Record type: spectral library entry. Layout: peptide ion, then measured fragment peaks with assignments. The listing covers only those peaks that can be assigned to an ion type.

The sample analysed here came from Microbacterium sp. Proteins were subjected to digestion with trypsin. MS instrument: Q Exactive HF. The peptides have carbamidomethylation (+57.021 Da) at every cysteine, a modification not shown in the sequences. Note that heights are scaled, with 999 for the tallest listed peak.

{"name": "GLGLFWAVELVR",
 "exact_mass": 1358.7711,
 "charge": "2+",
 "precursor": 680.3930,
 "msms": [[120.08,677,"imm. F"],[143.12,817,"a2"],[171.11,490,"b2"],[175.12,507,"y1"],[228.13,791,"b3"],[686.42,649,"y6"],[872.51,999,"y7"],[1019.58,937,"y8"]]}
Conf.: firm, 99%

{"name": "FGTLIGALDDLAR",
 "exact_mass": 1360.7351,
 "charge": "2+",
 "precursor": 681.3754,
 "msms": [[120.08,194,"imm. F"],[159.08,19,"internal-GT"],[171.11,18,"internal-IG"],[175.12,117,"y1"],[177.10,24,"a2"],[187.14,94,"internal-TL-28"],[197.13,51,"internal-TL-18"],[199.18,61,"internal-LI-28"],[205.10,101,"b2"],[215.14,90,"internal-TL"],[227.18,22,"internal-LI"],[242.15,14,"internal-IGA"],[246.16,17,"y2"],[254.15,128,"internal-GTL-18"],[272.16,28,"internal-GTL"],[278.15,43,"a3"],[288.13,267,"b3-18"],[306.14,317,"b3"],[359.24,141,"y3"],[391.23,80,"a4"],[401.22,146,"b4-18"],[419.23,90,"b4"],[474.27,113,"y4"],[589.29,66,"y5"],[702.38,120,"y6"],[773.41,118,"y7"],[830.44,999,"y8"],[943.52,499,"y9"],[1056.61,101,"y10"]]}
Conf.: firm, 99%

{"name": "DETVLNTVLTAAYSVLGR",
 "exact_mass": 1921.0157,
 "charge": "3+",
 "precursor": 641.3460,
 "msms": [[136.08,813,"imm. Y"],[145.10,142,"internal-TA-28"],[173.09,307,"internal-TA"],[173.13,315,"internal-TV-28"],[175.12,130,"y1"],[201.12,278,"internal-TV"],[213.16,115,"internal-VL"],[217.08,999,"a2"],[232.14,443,"y2"],[245.08,875,"b2"],[328.11,719,"b3-18"],[345.22,322,"y3"],[346.12,390,"b3"],[427.18,389,"b4-18"],[444.29,294,"y4"],[445.19,107,"b4"],[531.33,925,"y5"],[694.39,882,"y6"],[755.35,107,"b7-18"],[765.42,764,"y7"],[836.46,437,"y8"],[937.51,642,"y9"],[1050.59,568,"y10"]]}
Conf.: firm, 99%

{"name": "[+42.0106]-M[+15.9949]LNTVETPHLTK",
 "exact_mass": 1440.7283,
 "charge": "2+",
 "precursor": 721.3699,
 "msms": [[102.06,37,"imm. E"],[110.07,58,"imm. H"],[129.10,68,"y1-18"],[147.11,62,"y1"],[162.06,35,"a1"],[190.05,999,"b1"],[228.14,125,"internal-LN"],[235.12,50,"internal-PH"],[248.16,64,"y2"],[303.14,56,"b2"],[311.17,71,"internal-LNT-18"],[329.18,52,"internal-LNT"],[500.22,142,"b4-18"],[518.22,40,"b4"],[595.36,267,"y5"],[696.40,128,"y6"],[807.43,45,"y7-18"],[825.45,251,"y7"],[924.51,174,"y8"],[1025.56,156,"y9"],[1122.58,49,"y10-17"],[1139.61,125,"y10"],[1252.69,115,"y11"]]}
Conf.: firm, 99%